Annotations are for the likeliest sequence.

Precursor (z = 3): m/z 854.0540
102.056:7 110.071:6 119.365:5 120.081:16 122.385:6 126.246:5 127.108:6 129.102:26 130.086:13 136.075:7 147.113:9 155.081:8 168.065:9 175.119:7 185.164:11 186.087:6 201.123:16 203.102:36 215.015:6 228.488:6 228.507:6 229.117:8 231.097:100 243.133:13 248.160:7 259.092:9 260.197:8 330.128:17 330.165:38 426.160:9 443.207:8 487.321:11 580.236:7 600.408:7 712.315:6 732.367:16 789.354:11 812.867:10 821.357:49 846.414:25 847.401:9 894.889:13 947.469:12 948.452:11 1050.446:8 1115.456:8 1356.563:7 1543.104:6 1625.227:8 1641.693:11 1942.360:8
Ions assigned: 147.113 (y1 +K); 248.160 (y2 +T); 846.414 (y7); 947.469 (y8 +T); 1641.693 (y14); 821.357 (y14 2+); 894.889 (y15 2+ +F); 231.097 (b2 +TE); 330.165 (b3 +V); 129.102 (y1-H2O); 130.086 (y1-NH3); 789.354 (y14-CH4SO 2+); 1050.446 (y18-H2O 2+); 203.102 (a2); 155.081 (internal PG); 201.123 (internal EV-CO); 229.117 (internal EV); 243.133 (internal IE); 259.092 (internal EE); 330.128 (internal EEA); 102.056 (imm(E)); 120.081 (imm(F))
Call: TEVIEEAFPGMFM[Oxidation]DTPEDEKTK
Confidence: tentative
Competing matches: TEVIEEAFPGM[Oxidation]FMDTPEDEKTK (doubtful)
Taxon: Homo sapiens; Precursor neutral mass: 2559.140 Da

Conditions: Species of origin: Homo sapiens. Sample details: strain: VCaP; material: prostate cancer cell line. Proteolysis was carried out with trypsin. Setup: Q Exactive Plus, HCD.